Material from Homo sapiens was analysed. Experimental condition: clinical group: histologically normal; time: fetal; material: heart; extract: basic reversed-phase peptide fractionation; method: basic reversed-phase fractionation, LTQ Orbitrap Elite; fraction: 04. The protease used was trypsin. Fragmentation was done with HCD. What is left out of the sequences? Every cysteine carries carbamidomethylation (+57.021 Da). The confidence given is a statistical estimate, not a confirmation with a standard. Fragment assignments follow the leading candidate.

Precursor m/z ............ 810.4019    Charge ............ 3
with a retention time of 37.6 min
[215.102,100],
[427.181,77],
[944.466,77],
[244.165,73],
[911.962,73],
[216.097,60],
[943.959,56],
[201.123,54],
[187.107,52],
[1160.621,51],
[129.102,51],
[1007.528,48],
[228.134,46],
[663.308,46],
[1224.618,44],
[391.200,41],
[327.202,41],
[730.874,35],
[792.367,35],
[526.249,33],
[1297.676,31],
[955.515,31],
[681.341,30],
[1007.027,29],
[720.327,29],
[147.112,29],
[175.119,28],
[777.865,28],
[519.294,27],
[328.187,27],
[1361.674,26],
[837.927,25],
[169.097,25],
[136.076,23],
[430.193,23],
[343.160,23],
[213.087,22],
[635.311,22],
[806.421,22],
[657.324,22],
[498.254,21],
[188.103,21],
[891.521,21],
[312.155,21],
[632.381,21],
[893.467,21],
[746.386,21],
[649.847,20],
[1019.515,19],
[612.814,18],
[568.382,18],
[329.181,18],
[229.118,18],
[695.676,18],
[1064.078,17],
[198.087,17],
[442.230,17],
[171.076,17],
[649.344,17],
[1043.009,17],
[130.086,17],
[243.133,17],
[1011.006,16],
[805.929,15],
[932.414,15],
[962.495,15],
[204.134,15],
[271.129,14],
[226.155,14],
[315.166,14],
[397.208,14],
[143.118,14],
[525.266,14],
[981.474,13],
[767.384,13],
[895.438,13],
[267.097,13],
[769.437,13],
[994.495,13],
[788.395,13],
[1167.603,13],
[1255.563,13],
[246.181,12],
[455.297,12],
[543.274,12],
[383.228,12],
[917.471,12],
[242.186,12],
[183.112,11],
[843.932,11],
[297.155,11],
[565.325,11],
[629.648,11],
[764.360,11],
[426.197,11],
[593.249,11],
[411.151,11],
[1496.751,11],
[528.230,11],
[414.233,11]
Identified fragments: 147.112 [y1+], 244.165 [y2+], 391.200 [y3+], 519.294 [y4+], 632.381 [y5+], 769.437 [y6+], 955.515 [y7+], 1167.603 [y9+], 1224.618 [y10+], 612.814 [y10++], 1361.674 [y11+], 681.341 [y11++], 730.874 [y12++], 788.395 [y13++], 837.927 [y14++], 895.438 [y15++], 943.959 [y16++], 994.495 [y17++], 215.102 [b2+], 328.187 [b3+], 442.230 [b4+], 543.274 [b5+], 129.102 [y1-H2O+], 130.086 [y1-NH3+], 226.155 [y2-H2O+], 327.202 [y3-CH4SO+], 455.297 [y4-CH4SO+], 568.382 [y5-CH4SO+], 891.521 [y7-CH4SO+], 1160.621 [y10-CH4SO+], 1297.676 [y11-CH4SO+], 649.344 [y11-CH4SO++], 805.929 [y14-CH4SO++], 911.962 [y16-CH4SO++], 1043.009 [y18-NH3++], 525.266 [b5-H2O+], 526.249 [b5-NH3+], 1011.006 [b18-H2O++], 187.107 [a2+], 414.233 [a4+], 312.155 [PDV internal], 329.181 [INT internal], 343.160 [DIN internal], 427.181 [PDVD internal], 565.325 [WHLK internal], 663.308 [PDVDVH internal], 649.847 [y11-CH4SO++ isotope], 944.466 [y16++ isotope]
Best match: VDINTPDVDVHGPDWHLKM(ox)PK
Est. probability: 99%
Mods: oxidation on M19
Molecular formula: C108H165N29O33S
Monoisotopic mass: 2428.1845 Da
Bond coverage: 18 of 20
Protein's organism: Homo sapiens
Measured neutral mass: 2428.184 Da